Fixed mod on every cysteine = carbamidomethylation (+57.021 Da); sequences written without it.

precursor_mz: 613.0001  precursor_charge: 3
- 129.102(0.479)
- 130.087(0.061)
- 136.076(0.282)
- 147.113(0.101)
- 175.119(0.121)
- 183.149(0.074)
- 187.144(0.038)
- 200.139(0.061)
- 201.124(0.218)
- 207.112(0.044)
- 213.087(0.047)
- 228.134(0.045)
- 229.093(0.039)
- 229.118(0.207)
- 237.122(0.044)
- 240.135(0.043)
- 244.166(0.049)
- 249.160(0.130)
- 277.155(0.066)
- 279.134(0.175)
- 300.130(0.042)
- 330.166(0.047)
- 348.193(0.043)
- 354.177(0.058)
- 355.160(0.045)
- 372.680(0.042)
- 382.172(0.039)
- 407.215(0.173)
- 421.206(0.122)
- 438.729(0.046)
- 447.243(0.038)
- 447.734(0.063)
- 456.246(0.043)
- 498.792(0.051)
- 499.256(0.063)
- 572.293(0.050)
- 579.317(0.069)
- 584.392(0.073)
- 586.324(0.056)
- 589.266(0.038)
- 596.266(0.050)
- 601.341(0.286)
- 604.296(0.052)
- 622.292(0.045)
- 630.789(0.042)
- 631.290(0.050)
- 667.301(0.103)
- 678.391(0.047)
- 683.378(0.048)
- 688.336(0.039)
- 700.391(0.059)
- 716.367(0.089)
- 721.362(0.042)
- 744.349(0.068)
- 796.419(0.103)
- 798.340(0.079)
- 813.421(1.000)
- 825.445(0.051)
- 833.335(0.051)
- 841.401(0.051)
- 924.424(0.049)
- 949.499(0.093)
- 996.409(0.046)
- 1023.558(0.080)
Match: VETLEKNPLPDAQNIR
Estimated probability: 0.99
Formula: C79H133N23O27
Theoretical neutral mass: 1835.9741 Da
Share of listed intensity explained: 44%
Backbone bonds with an ion: 10 of 15
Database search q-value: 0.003
Source protein: Thypedin (NEMVEDRAFT_v1g238389, A7RHW3)
Position in protein: 100-115
Precursor neutral mass: 1835.978 Da
Specificity: one end was not made by the enzyme
Labelled peaks: 175.12 y1 | 200.14 internal-NI-CO | 201.12 a2 | 213.09 internal-PD | 228.13 internal-NI | 229.12 b2 | 330.17 b3 | 407.22 y7(2+) | 447.24 b8-H2O(2+) | 447.73 b8-NH3(2+) | 456.25 b8(2+) | 572.29 b5 | 601.34 y5 | 700.39 b6 | 716.37 y6 | 796.42 b7-H2O | 813.42 y7 | 1023.56 y9

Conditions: Species sampled: Nematostella vectensis. Digested with trypsin. Data were collected with HCD fragmentation on Q Exactive.